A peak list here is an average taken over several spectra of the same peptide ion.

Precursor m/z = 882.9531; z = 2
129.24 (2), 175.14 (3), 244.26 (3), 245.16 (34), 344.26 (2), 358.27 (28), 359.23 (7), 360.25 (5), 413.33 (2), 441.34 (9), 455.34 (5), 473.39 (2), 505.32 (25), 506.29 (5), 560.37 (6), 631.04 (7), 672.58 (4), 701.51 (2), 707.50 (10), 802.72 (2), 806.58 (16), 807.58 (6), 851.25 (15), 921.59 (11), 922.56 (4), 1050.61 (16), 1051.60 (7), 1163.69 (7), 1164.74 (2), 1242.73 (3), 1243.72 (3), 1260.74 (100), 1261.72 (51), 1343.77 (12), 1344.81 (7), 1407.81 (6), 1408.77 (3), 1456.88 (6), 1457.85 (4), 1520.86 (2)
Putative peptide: PFLM(ox)PIEDVFSIQGR - 0.99
PTMs: oxidation on M4
Elemental formula: C81H125N19O23S
Calculated mass: 1763.8916 Da
Explained intensity: 83%
Backbone bonds with an ion: 12 of 14
Residues whose order the peaks leave open: P1-F2, Q13-G14
Fragment ions: y1 = 175.14, b2 = 245.16, b3 = 358.27, b3 iso1 = 359.23, y3 = 360.25, y4-H2O = 455.34, y4 = 473.39, b4 = 505.32, b4 iso1 = 506.29, y5 = 560.37, y11++ = 631.04, y6 = 707.50, y7 = 806.58, y7 iso1 = 807.58, y8 = 921.59, y8 iso1 = 922.56, y9 = 1050.61, y9 iso1 = 1051.60, y10 = 1163.69, y10 iso1 = 1164.74, y11-H2O = 1242.73, y11 = 1260.74, y11 iso1 = 1261.72, y12 = 1407.81, y12 iso1 = 1408.77, y13 = 1520.86

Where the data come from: Source organism: Zea mays. Fragmented by HCD. MS2 resolution: low (0.5 m/z tolerance).